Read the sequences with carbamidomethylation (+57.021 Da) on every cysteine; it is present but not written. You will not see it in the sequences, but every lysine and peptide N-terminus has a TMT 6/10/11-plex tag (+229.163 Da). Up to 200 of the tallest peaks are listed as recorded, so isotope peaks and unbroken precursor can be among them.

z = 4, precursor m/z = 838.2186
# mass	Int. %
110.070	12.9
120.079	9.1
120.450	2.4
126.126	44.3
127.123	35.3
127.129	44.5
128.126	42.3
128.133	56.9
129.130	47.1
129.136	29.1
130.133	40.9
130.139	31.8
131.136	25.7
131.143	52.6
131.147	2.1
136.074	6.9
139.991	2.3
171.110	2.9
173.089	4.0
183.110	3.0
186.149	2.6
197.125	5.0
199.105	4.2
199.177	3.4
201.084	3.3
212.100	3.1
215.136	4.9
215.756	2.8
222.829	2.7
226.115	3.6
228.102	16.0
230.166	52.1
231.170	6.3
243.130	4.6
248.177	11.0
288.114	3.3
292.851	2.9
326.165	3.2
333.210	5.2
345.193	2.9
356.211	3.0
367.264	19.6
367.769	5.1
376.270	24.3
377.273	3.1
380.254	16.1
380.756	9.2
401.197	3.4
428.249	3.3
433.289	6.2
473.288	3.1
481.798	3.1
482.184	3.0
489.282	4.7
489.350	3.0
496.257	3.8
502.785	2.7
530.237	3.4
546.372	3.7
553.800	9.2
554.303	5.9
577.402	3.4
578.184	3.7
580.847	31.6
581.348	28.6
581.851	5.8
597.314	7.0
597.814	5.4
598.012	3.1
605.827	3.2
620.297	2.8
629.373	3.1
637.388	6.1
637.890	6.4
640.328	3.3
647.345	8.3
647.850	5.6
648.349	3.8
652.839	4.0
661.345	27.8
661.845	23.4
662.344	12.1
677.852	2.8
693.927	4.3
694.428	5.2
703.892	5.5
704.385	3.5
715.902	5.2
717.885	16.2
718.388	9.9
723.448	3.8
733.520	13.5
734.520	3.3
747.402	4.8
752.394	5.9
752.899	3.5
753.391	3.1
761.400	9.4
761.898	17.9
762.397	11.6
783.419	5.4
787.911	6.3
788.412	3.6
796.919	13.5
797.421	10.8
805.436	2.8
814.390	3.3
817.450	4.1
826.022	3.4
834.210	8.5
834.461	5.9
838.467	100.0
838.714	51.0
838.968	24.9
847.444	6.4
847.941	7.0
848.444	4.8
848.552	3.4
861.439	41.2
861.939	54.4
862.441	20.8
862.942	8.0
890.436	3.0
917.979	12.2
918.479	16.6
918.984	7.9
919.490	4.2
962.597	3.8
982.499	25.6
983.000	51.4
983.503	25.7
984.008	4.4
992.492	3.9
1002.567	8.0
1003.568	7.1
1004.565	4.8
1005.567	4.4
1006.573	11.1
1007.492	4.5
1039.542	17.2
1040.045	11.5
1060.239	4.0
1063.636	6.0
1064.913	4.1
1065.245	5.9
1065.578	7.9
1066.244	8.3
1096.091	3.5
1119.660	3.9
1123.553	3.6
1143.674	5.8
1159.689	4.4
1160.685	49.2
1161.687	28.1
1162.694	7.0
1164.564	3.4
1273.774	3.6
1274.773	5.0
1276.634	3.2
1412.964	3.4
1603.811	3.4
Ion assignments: 376.270 (y1 +K); 733.520 (y2 +K); 367.264 (y2²⁺); 848.552 (y3 +D); 962.597 (y4 +N); 481.798 (y4²⁺); 1063.636 (y5 +T); 1160.685 (y6 +P); 580.847 (y6²⁺); 1273.774 (y7 +L); 637.388 (y7²⁺); 693.927 (y8²⁺ +L); 620.297 (b4); 489.282 (b5²⁺ +K); 553.800 (b6²⁺ +E); 597.314 (b7²⁺ +S); 661.345 (b8²⁺ +Q); 717.885 (b9²⁺ +I); 761.400 (b10²⁺ +S); 796.919 (b11²⁺ +A); 861.439 (b12²⁺ +E); 917.979 (b13²⁺ +I); 982.499 (b14²⁺ +E); 473.288 (y4-NH3²⁺); 1006.573 (y14-NH3²⁺); 752.394 (b10-H2O²⁺); 787.911 (b11-H2O²⁺); 333.210 (a1); 171.110 (int. PT-CO); 173.089 (int. AE-CO); 199.105 (int. PT); 201.084 (int. AE); 215.136 (int. EI-CO); 243.130 (int. EI); 288.114 (int. SAE); 356.211 (int. IEL); 401.197 (int. ISAE); 230.166 (cleaved tag); 126.126 (reporter ion); 127.123 (reporter ion); 127.129 (reporter ion); 128.126 (reporter ion); 128.133 (reporter ion); 129.130 (reporter ion); 129.136 (reporter ion); 130.133 (reporter ion); 130.139 (reporter ion); 131.136 (reporter ion); 131.143 (reporter ion); 131.147 (reporter ion); 231.170 (cleaved tag 13C); 367.769 (y2²⁺ 13C); 377.273 (y1 13C); 554.303 (b6²⁺ 13C); 581.348 (y6²⁺ 13C); 581.851 (y6²⁺ 13C2); 597.814 (b7²⁺ 13C); 637.890 (y7²⁺ 13C); 661.845 (b8²⁺ 13C); 662.344 (b8²⁺ 13C2); 694.428 (y8²⁺ 13C); 718.388 (b9²⁺ 13C); 734.520 (y2 13C); 752.899 (b10-H2O²⁺ 13C); 788.412 (b11-H2O²⁺ 13C); 797.421 (b11²⁺ 13C); 861.939 (b12²⁺ 13C); 862.441 (b12²⁺ 13C2); 862.942 (b12²⁺ 13C3); 918.479 (b13²⁺ 13C); 918.984 (b13²⁺ 13C2); 919.490 (b13²⁺ 13C3); 983.000 (b14²⁺ 13C); 983.503 (b14²⁺ 13C2); 984.008 (b14²⁺ 13C3); 1161.687 (y6 13C); 1162.694 (y6 13C2); 1274.773 (y7 13C)
What it could be: {"MAGMKESQISAEIELLPTNDKK": 0.99}
Elemental formula: C135[13C]16H257N31[15N]4O44S2; Calculated monoisotopic mass: 3348.8808 Da; Error: -10.6 ppm; Share of listed intensity explained: 68%; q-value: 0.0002; Precursor neutral mass: 3348.845 Da; Order taken from the database: M1-M4

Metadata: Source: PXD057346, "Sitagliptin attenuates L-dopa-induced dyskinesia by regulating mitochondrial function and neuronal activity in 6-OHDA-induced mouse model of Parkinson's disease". Sample from Mus musculus. Digestion of the proteins employed trypsin. Fragment spectra were generated by HCD and measured on Orbitrap Exploris 240.